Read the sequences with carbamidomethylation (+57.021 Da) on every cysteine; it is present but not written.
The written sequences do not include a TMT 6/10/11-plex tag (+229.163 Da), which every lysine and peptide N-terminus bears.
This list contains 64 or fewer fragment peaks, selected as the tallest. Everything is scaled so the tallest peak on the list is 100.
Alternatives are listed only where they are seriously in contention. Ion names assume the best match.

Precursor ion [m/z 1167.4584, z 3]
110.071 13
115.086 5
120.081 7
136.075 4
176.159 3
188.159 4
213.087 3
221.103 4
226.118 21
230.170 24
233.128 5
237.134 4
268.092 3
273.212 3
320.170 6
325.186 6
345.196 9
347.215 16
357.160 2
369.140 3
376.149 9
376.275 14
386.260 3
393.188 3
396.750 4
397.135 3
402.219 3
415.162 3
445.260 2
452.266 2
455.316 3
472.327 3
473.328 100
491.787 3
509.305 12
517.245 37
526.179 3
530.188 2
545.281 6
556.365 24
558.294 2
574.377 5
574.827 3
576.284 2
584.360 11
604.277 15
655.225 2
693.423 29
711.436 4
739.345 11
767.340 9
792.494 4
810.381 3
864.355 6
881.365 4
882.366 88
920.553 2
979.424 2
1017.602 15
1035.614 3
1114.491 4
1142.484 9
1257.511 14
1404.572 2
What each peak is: none
Putative peptide: not identified
Precursor neutral mass: 3499.353 Da

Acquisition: The biological source of the sample is Homo sapiens. Phosphoproteomics of three human biliary tract cancer cell lines treated briefly with the LAT1 inhibitor JPH203 versus untreated controls. Cells were treated for 15 or 30 minutes to find immediate phosphorylation signaling changes. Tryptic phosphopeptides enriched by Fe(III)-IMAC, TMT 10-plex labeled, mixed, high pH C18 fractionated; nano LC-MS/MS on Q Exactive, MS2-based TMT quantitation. Sample details: material: biliary tract cancer cells; strain: KKU-100; time: 30 min; extract: Fe(III)-IMAC phosphopeptide enrichment. The digesting enzyme was trypsin. Instrument of acquisition: Q Exactive.